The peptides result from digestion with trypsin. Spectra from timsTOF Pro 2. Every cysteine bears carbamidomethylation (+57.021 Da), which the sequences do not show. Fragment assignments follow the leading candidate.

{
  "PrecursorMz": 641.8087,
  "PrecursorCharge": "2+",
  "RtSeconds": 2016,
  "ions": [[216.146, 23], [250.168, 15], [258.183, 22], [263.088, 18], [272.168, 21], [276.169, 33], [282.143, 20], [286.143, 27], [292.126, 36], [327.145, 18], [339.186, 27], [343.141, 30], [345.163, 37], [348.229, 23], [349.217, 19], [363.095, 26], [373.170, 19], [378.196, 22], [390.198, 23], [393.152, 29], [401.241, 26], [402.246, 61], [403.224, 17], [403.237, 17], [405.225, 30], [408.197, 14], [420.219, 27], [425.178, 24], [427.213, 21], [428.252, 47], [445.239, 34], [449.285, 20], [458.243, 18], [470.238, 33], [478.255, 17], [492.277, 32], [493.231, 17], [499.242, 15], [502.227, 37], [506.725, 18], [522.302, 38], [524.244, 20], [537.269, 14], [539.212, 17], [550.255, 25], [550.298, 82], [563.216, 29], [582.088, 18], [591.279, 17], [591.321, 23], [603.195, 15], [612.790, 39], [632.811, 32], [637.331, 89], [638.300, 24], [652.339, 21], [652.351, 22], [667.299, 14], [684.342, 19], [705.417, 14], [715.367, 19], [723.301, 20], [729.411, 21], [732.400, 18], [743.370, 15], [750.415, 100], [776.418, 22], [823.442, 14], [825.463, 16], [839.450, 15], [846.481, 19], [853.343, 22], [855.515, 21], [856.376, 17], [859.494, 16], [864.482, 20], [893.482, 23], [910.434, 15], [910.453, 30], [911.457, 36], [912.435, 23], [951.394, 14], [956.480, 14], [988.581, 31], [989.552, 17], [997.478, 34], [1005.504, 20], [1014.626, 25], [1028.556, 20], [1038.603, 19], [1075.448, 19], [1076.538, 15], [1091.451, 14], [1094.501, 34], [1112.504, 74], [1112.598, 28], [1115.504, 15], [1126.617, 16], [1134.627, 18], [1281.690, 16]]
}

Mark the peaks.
{"286.14": "b3", "363.10": "internal-DSC", "373.17": "b4", "499.24": "y8^2", "550.30": "y4", "637.33": "y5", "732.40": "y6-H2O", "750.42": "y6", "910.45": "y7", "997.48": "y8", "1094.50": "y9-H2O", "1112.50": "y9"}

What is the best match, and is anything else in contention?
{"GLDSCLSFLDR": 0.99}

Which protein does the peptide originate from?
Interleukin-1 receptor-associated kinase 3 (Irak3, Q8K4B2), residues 408 to 418.

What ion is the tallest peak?
m/z 750.415 is due to y6, that is, the last 6 residues (LSFLDR), charge 1+.

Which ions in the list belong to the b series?
b3 and b4.